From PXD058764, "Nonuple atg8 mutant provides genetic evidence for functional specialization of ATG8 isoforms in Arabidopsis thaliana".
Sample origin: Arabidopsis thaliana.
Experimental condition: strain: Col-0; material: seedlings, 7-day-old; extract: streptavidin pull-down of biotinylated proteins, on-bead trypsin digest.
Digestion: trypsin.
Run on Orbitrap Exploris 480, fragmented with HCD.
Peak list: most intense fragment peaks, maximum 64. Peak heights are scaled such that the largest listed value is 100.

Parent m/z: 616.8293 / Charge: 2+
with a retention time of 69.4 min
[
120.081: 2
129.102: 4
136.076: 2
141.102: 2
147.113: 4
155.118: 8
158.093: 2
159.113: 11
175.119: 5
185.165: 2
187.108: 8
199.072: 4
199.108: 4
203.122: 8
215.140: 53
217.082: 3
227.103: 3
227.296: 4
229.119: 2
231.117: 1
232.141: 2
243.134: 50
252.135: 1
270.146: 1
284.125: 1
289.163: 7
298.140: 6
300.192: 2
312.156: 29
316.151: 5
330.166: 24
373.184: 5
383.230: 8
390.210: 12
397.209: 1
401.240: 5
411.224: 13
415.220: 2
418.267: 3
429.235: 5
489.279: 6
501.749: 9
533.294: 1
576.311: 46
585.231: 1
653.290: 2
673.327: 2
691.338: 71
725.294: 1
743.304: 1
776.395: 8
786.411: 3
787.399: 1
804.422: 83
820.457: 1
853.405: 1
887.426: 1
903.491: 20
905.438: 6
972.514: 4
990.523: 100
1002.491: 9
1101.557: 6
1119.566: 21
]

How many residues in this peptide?
It has 12 residues.

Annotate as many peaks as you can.
990.523: y(10)
804.422: y(8)
691.338: y(7)
215.140: a(2)
243.134: b(2)
576.311: y(6)
312.156: b(3)-H2O
330.166: b(3)
1119.566: y(11)
903.491: y(9)
411.224: b(4)-H2O
390.210: y(4)
159.113: int SV-CO
187.108: int SV
289.163: y(3)
1101.557: y(11)-H2O
489.279: y(5)
298.140: int ESV-H2O
373.184: y(4)-NH3
316.151: int ESV
401.240: a(4)
429.235: b(4)
175.119: y(1)
972.514: y(10)-H2O
199.072: int ES-H2O
217.082: int ES
786.411: y(8)-H2O
300.192: int SVI
673.327: y(7)-H2O
229.119: int ID
232.141: y(2)
158.093: y(1)-NH3
415.220: int SVID
787.399: y(8)-NH3

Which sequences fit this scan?
IESVIDSVTGGR
Assignment confidence: 0.99

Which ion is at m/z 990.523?
It is y(10) at m/z 990.523: the last 10 residues (SVIDSVTGGR), charge 1+.